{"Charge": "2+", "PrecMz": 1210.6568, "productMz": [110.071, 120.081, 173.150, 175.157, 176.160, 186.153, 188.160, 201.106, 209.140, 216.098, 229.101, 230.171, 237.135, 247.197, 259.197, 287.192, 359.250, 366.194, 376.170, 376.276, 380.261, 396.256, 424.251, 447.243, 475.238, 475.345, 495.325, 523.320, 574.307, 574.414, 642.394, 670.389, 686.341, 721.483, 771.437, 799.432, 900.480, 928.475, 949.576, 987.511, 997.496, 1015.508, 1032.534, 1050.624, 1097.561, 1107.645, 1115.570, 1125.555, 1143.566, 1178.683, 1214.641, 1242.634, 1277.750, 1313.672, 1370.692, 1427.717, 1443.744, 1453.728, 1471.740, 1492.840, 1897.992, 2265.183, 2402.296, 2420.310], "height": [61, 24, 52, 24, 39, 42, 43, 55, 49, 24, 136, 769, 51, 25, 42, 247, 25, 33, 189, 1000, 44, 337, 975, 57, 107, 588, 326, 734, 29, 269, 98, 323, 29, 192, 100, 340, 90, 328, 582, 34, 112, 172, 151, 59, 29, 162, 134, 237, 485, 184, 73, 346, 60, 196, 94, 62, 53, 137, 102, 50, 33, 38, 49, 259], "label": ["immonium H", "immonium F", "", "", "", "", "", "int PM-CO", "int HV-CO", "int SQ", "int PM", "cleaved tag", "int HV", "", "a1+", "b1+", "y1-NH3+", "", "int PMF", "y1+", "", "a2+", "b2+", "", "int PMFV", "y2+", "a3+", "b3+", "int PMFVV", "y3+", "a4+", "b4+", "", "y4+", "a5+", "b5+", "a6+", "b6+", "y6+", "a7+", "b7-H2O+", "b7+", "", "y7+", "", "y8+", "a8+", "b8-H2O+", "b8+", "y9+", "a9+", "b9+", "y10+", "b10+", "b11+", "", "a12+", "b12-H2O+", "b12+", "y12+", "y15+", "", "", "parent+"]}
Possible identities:
#1 (tmt)-GHVFEESQVAGTPMFVVK(tmt) (0.99)
Theoretical neutral mass: 2419.2975 Da | Precursor error: +0.6 ppm | Intensity explained: 94% | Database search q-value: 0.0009 | Protein match: Elongation factor 2 (EEF2, P13639) | Organism: Homo sapiens | Precursor neutral mass: 2419.299 Da | Order taken from the database: P13-M14

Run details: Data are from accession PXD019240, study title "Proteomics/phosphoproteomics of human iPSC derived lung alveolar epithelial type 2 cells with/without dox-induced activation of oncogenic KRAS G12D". Origin (species): Homo sapiens. Conditions of this sample: strain: iPSC line with NKX2-1 GFP and SFTPC tdTomato reporters; material: iPSC-derived alveolar epithelial type 2 cells; genotype: doxycycline-inducible KRAS G12D in AAVS1; extract: whole proteome; tmt mix: doxycycline vs vehicle. Proteolysis: trypsin. These spectra were measured on Q Exactive HF-X. Charge deconvolution was applied to those fragments whose charge was readable.